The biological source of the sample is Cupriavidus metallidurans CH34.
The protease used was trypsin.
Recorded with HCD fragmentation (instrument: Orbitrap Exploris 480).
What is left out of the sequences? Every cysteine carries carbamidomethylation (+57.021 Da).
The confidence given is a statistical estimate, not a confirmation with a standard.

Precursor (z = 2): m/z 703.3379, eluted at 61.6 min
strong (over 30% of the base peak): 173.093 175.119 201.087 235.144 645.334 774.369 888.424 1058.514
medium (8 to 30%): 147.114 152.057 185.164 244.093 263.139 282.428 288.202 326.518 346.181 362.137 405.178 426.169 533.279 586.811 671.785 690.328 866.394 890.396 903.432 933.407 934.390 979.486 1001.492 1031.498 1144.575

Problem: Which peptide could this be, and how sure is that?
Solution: AEFGINEGGGGELR
Reliability: 99%

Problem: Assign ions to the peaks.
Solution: 173.093 [a2], 175.119 [y1], 201.087 [b2], 244.093 [internal-NE], 288.202 [y2], 405.178 [b4], 645.334 [y7], 774.369 [y8], 888.424 [y9], 1001.492 [y10], 1058.514 [y11]